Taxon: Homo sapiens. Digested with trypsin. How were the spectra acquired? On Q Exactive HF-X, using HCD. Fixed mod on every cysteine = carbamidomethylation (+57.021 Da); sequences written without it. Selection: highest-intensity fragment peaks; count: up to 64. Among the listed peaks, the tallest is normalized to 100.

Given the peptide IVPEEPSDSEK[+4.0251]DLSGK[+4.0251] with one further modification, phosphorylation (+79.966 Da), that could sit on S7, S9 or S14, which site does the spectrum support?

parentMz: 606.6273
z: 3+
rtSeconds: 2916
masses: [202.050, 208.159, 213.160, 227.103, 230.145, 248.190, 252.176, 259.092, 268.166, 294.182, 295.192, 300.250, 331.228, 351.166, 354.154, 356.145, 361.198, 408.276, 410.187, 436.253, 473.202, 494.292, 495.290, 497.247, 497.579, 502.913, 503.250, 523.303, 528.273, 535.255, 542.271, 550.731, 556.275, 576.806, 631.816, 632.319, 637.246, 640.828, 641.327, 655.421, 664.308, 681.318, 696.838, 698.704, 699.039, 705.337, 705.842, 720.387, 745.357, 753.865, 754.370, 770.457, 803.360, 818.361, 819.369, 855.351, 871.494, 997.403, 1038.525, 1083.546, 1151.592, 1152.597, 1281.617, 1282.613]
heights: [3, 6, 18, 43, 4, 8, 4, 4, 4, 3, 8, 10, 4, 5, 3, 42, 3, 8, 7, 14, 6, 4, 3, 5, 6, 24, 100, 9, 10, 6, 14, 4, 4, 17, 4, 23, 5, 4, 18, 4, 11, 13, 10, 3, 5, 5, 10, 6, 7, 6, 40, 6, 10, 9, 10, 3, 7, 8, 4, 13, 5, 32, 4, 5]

The ions y8^2 at 436.253 and y8 at 871.494 fit S7 and not S9. Evidence: y4 at 408.276, y8^2 at 436.253 and y5 at 523.303. Fits S7. Does not fit S14. The modified site is S7, giving IVPEEPS[+79.9663]DSEK[+4.0251]DLSGK[+4.0251].

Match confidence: 99%
Fragment annotation: y2 at 208.159, b2 at 213.160, y3 at 295.192, PEE internal at 356.145, y4 at 408.276, y8^2 at 436.253, y5 at 523.303, y10-98^2 at 528.273, y11-98^2 at 576.806, y12-98^2 at 641.327, y6 at 655.421, y13-98^2 at 705.842, y14-98^2 at 754.370, y14^2 at 803.360, y8 at 871.494, y11-98 at 1152.597